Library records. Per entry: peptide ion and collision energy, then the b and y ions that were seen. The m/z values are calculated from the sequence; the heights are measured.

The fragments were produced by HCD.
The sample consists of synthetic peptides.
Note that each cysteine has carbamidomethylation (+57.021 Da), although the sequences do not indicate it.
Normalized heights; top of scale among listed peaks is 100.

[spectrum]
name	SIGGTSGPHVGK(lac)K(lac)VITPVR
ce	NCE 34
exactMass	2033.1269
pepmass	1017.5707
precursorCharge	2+
# Peak m/z	Intensity	assignment
175.119	25.8	y1
258.145	4.0	b3
371.240	24.4	y3
472.288	17.7	y4
585.372	16.8	y5
684.440	10.5	y6
689.414	5.6	y11++
737.941	9.4	y12++
766.451	9.7	y13++
794.379	27.7	b9
809.967	12.9	y14++
884.556	10.8	y7
889.002	7.3	y16++
893.448	18.9	b10
917.513	26.1	y17++
1084.672	10.8	y8
1141.694	100.0	y9
1150.585	4.4	b12
1240.762	45.6	y10
1350.701	4.9	b13
1377.821	7.5	y11
1449.770	6.1	b14
1474.874	11.5	y12
1531.896	11.5	y13
1562.854	5.7	b15
1618.927	8.6	y14

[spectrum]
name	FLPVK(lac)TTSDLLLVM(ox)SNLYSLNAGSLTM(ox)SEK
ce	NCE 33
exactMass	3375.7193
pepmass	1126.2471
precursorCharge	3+
# Peak m/z	Intensity	assignment
147.113	24.3	y1
261.160	46.0	b2
276.155	12.9	y2
358.213	21.3	b3
363.187	42.8	y3
457.281	18.5	b4
510.223	40.6	y4
611.271	76.0	y5
644.363	16.2	b11++
657.397	41.9	b5
724.355	38.6	y6
758.445	17.8	b6
811.387	30.2	y7
859.492	11.7	b7
868.408	78.3	y8
939.435	39.9	y17++
939.445	39.9	y9
1053.488	100.0	y10
1061.551	50.3	b9
1062.568	21.9	b18++
1166.572	37.2	y11
1174.635	57.2	b10
1253.604	90.6	y12
1287.719	36.8	b11
1400.804	16.7	b12
1416.667	64.4	y13

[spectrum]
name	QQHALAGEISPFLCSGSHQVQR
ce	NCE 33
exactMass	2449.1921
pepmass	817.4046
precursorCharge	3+
# Peak m/z	Intensity	assignment
175.119	28.2	y1
257.124	5.1	b2
303.178	16.3	y2
394.183	13.1	b3
402.246	10.8	y3
418.206	8.2	b8++
465.220	10.9	b4
518.265	6.4	b10++
529.743	22.5	y9++
530.305	15.9	y4
578.305	6.1	b5
586.285	12.4	y10++
649.342	6.2	b6
667.363	15.5	y5
708.346	46.6	y12++
751.862	24.7	y13++
754.395	11.6	y6
811.417	39.2	y7
835.406	15.7	b8
898.449	55.0	y8
901.436	8.9	y16++
936.955	9.0	y17++
948.490	10.0	b9
993.497	5.9	y18++
1035.522	10.5	b10
1058.480	100.0	y9
1097.545	6.0	y20++
1171.564	38.8	y10
1318.632	23.2	y11
1415.685	69.3	y12
1502.717	22.8	y13

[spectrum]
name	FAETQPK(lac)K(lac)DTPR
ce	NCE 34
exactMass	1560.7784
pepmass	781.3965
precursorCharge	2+
# Peak m/z	Intensity	assignment
175.119	13.9	y1
219.113	26.3	b2
272.172	57.8	y2
348.155	11.5	b3
373.219	14.5	y3
449.203	5.9	b4
488.246	3.9	y4
493.269	10.1	y7++
688.362	10.4	y5
888.479	2.8	y6
985.531	100.0	y7
1113.590	11.6	y8
1214.638	13.0	y9
1290.621	9.0	b10
1343.680	5.8	y10
1387.674	2.6	b11

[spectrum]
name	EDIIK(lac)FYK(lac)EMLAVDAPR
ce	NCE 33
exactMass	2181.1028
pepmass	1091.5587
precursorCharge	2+
# Peak m/z	Intensity	assignment
175.119	100.0	y1
245.077	64.5	b2
272.172	69.9	y2
343.209	23.1	y3
358.161	48.9	b3
628.341	25.1	y6
856.440	18.8	y13++
1201.625	27.9	y10
1364.688	31.8	y11
1511.756	57.1	y12

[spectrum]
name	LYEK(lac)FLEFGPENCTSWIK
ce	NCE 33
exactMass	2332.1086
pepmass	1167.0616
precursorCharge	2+
# Peak m/z	Intensity	assignment
147.113	48.1	y1
260.197	37.9	y2
277.155	44.8	b2
406.197	29.0	b3
533.308	34.8	y4
606.313	47.2	b4
634.356	39.5	y5
1191.546	100.0	y10

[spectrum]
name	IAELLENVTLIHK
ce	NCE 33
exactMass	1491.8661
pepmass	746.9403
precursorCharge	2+
# Peak m/z	Intensity	assignment
147.113	14.9	y1
185.128	64.4	b2
284.172	54.2	y2
314.171	100.0	b3
397.256	15.1	y3
427.255	24.2	b4
510.340	10.9	y4
611.388	17.9	y5
710.456	10.0	y6
824.499	34.3	y7
953.541	52.2	y8
1066.625	47.7	y9
1179.710	12.0	y10
1308.752	11.2	y11
1379.789	5.7	y12

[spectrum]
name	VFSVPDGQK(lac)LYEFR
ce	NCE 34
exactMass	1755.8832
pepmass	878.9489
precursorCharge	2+
# Peak m/z	Intensity	assignment
175.119	67.3	y1
247.144	35.2	b2
322.187	11.8	y2
334.176	22.2	b3
614.293	9.9	y4
662.830	10.8	y10++
927.493	8.2	y6
1112.573	34.5	y8
1227.600	17.1	y9
1324.653	100.0	y10
1510.754	7.5	y12

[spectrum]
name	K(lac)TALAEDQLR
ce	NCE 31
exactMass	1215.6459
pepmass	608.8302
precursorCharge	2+
# Peak m/z	Intensity	assignment
175.119	46.7	y1
288.203	5.2	y2
302.171	40.3	b2
373.208	48.0	b3
401.203	3.3	b7++
416.262	18.5	y3
486.292	8.6	b4
531.289	19.2	y4
660.331	28.2	y5
731.368	100.0	y6
844.452	47.2	y7
915.489	96.6	y8
1016.537	44.3	y9

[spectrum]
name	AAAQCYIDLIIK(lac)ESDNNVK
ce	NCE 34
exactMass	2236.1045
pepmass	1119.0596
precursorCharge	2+
# Peak m/z	Intensity	assignment
143.081	30.8	b2
147.113	33.5	y1
214.119	33.8	b3
342.177	18.6	b4
474.267	42.3	y4
589.294	18.6	y5
676.326	51.1	y6
805.369	42.3	y7
1005.485	67.3	y8
1118.569	100.0	y9
1231.653	43.6	y10
1344.737	19.7	y11
1459.764	60.9	y12
1572.848	23.0	y13
1735.911	15.7	y14

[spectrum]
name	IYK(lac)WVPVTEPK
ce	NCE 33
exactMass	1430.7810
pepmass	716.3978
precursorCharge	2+
# Peak m/z	Intensity	assignment
147.113	12.4	y1
244.166	32.6	y2
277.155	8.4	b2
373.208	3.2	y3
474.256	12.8	y4
477.271	39.6	b3
478.266	7.9	y8++
573.324	3.9	y5
578.324	4.1	y9++
659.856	2.8	y10++
663.350	6.4	b4
670.377	100.0	y6
762.419	3.8	b5
769.445	36.7	y7
955.525	48.5	y8
1155.641	24.2	y9
1318.704	2.6	y10

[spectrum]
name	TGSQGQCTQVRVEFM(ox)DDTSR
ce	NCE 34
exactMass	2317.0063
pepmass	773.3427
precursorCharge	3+
# Peak m/z	Intensity	assignment
159.076	86.8	b2
175.119	83.3	y1
246.108	25.1	b3
262.151	20.3	y2
363.199	100.0	y3
374.167	9.9	b4
478.226	74.6	y4
593.253	15.8	y5
636.288	64.0	y10++
685.822	16.4	y11++
749.851	31.5	y12++
800.375	57.3	y13++
887.356	21.8	y7
972.931	29.7	y16++
1016.399	14.1	y8